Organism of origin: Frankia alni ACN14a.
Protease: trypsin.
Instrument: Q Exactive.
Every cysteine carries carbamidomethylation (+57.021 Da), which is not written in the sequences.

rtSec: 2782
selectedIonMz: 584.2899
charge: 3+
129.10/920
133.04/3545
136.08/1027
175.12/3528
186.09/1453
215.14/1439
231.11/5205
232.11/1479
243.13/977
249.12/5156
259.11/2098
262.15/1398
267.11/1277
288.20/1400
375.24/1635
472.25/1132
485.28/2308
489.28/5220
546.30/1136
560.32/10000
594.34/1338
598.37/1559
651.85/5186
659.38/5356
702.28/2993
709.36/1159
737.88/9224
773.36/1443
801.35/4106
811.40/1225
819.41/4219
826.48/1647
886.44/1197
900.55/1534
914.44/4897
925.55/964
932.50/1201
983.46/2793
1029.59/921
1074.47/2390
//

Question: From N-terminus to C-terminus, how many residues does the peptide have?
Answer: 15 residues long.

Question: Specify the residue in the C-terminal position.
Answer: R, arginine.

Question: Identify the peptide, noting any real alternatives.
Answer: EFGDDRVLCVANLSR
Match confidence: firm

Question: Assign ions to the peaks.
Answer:
133.04	immonium C(cam)
175.12	y1
186.09	int(AN)
249.12	a2
259.11	b2-H2O
262.15	y2
375.24	y3
472.25	y4-NH3
489.28	y4
560.32	y5
594.34	y10 2+
651.85	y11 2+
659.38	y6
702.28	b6-H2O
709.36	y12 2+
737.88	y13 2+
801.35	b7-H2O
811.40	y14 2+
819.41	y7
914.44	b8-H2O
932.50	y8
1074.47	b9-H2O

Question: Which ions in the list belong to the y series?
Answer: y1, y2, y3, y4, y5, y6, y7, y8, y10, y11, y12, y13 and y14.

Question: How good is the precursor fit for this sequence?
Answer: The expected m/z is 584.2895, making the error +0.6 ppm.

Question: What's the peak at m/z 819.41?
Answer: m/z 819.41 is assigned as y7, that is, the last 7 residues (CVANLSR), charge 1+.

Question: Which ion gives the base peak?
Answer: m/z 560.32 is identified as y5, representing the last 5 residues (ANLSR), charge 1+.